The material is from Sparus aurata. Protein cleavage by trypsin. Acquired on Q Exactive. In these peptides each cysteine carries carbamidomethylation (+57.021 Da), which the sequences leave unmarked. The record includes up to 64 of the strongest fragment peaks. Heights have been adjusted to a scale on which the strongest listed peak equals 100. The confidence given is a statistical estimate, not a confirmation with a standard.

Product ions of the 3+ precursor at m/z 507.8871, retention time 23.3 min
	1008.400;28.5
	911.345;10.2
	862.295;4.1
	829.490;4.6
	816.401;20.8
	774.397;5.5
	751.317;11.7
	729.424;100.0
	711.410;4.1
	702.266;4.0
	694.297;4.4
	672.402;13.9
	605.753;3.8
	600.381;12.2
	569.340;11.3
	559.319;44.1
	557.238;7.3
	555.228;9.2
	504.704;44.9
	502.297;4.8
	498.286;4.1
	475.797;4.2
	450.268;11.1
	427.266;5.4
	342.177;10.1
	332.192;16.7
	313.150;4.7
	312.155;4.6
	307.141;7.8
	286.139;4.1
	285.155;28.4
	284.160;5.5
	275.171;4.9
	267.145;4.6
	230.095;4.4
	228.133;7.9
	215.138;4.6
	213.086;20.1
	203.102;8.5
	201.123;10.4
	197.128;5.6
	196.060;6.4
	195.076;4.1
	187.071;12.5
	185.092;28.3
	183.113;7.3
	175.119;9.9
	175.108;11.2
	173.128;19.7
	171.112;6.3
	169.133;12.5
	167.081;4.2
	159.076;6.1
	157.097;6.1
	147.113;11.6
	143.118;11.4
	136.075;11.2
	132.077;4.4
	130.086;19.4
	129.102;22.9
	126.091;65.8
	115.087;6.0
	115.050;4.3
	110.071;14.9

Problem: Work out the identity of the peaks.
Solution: 147.113 y1 +K, 307.141 y2 +C, 557.238 y4 +SY, 694.297 y5 +H, 751.317 y6 +G, 911.345 y7 +C, 1008.400 y8 +P, 504.704 y8 2+, 555.228 y9 2+ +T, 605.753 y10 2+ +T, 213.086 b2 +DP, 312.155 b3 +V, 129.102 y1-H2O, 130.086 y1-NH3, 195.076 b2-H2O, 185.092 a2, 284.160 a3, 702.266 internal-PCGHSY, 110.071 immonium H, 136.075 immonium Y

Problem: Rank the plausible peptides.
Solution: DPVTTPCGHSYCK - near certain

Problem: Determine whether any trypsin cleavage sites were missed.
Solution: No.